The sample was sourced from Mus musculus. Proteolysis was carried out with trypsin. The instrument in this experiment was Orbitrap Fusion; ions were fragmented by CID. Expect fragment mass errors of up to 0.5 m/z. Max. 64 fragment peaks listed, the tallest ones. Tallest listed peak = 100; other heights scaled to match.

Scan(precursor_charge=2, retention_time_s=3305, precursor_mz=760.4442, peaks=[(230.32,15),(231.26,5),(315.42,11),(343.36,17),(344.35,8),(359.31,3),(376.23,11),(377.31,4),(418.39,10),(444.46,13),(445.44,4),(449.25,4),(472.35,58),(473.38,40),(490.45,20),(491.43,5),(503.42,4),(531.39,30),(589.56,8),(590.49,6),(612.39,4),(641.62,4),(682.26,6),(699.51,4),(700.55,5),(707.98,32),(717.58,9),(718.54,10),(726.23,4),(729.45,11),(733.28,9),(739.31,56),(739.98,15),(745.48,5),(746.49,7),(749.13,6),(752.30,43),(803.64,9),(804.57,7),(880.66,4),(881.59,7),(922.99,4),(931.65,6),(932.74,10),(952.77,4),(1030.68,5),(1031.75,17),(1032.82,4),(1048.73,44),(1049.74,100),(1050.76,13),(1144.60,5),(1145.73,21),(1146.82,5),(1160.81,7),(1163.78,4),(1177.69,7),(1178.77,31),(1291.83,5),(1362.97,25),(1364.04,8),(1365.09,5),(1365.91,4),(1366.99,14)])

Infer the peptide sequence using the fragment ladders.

Precursor m/z 760.4442, charge 2+, neutral mass 1518.874 Da.

The y series goes from the C-terminus, and its starting value is water plus a proton (19.018):
y1 376.23: +357.21 = K(+229.16)
y2 490.45: +114.22 = N
y4 717.58: +227.13 = a gap that could be A + R, or L/I + N, or Q + V
y5 880.66: +163.08 = Y
y7 1048.73: +168.07 = a gap that could be A + P
y8 1177.69: +128.96 = E
What remains between the final y ion and the whole peptide (MH+)? 342.19 = L/I with the terminal +229.16

Start at 1.007 (a proton) and follow the b series from the N-terminus:
b1 343.36: +342.35 = L/I with the terminal +229.16
b2 472.35: +128.99 = E
b ion 803.64: +331.29 = an unresolved gap
b ion 931.65: +128.01 = Q
b ion 1030.68: +99.03 = V
b ion 1144.60: +113.92 = N
Remainder from the last b ion to MH+ minus water: 357.27 = K(+229.16)

Putting the steps together: (+229.16)-LE{168.07}YQVNK(+229.16). This is not a full sequence. L is written for L/I.

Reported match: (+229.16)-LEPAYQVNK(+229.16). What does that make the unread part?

PA accounts for the 168.07 gap (calc. 168.090).
Calculated mass 1518.881 Da; observed 1518.874 Da.

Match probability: 99%
Fragment matches: a1 315.42; b1 343.36; y1 376.23; a2 444.46; b2 472.35; y2 490.45; y2 iso1 491.43; y4-H2O 699.51; y4-NH3 700.55; y4 717.58; b5 803.64; y5 880.66; b6 931.65; b7 1030.68; y7-NH3 1031.75; y7-NH3 iso1 1032.82; y7 1048.73; b8 1144.60; y8 1177.69